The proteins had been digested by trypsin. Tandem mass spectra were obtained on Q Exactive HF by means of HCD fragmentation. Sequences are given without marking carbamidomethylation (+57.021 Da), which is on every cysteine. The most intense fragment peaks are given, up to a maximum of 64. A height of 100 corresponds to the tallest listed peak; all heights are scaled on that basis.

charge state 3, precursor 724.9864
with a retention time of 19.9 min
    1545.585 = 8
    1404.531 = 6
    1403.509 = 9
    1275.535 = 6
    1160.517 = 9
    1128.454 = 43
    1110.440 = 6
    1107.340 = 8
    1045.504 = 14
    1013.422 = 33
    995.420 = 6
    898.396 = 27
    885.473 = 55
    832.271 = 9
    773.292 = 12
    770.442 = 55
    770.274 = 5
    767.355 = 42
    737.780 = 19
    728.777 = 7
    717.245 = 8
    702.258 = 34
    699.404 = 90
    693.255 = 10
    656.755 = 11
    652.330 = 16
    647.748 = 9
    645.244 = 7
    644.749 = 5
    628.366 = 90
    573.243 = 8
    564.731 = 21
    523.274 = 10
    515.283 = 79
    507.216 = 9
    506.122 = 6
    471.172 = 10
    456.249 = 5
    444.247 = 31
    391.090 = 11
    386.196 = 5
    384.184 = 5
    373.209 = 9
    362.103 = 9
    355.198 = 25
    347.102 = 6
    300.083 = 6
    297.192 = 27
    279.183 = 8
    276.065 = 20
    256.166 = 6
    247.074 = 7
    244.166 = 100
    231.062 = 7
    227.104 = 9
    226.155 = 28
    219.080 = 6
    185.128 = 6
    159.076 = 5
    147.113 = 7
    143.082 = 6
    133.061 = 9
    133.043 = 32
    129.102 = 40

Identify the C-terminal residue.
It is lysine (K).

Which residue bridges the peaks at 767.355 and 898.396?
The match is methionine (M): gap 131.041, residue mass 131.040.

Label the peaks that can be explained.
147.113 → y1
244.166 → y2
373.209 → y3
444.247 → y4
515.283 → y5
628.366 → y6
699.404 → y7
770.442 → y8
885.473 → y9
1045.504 → y10
1160.517 → y11
226.155 → b2
297.192 → b3
652.330 → b6
767.355 → b7
384.184 → b7²⁺
898.396 → b8
1013.422 → b9
507.216 → b9²⁺
1128.454 → b10
564.731 → b10²⁺
644.749 → b11²⁺
1403.509 → b12
702.258 → b12²⁺
737.780 → b13²⁺
1545.585 → b14
773.292 → b14²⁺
129.102 → y1-H2O
355.198 → y3-H2O
279.183 → b3-H2O
995.420 → b9-H2O
1110.440 → b10-H2O
693.255 → b12-H2O²⁺
728.777 → b13-H2O²⁺
143.082 → int(AA)
185.128 → int(AL)
219.080 → int(DM-CO)
227.104 → int(PE)
231.062 → int(DD)
247.074 → int(DM)
256.166 → int(AAL)
276.065 → int(DC)
347.102 → int(CDA)
362.103 → int(DMD)
391.090 → int(DDC)
471.172 → int(PEED)
506.122 → int(DDCD)
717.245 → int(PEEDMD)
133.043 → Imm-C(cam)

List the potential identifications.
KPAPEEDMDDCDAALAAEPK (secure, 98%)

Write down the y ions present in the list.
y1, y2, y3, y4, y5, y6, y7, y8, y9, y10 and y11.

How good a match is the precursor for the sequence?
Expected m/z 724.9856; deviation +1.0 ppm.

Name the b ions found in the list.
b2, b3, b6, b7, b8, b9, b10, b11, b12, b13 and b14.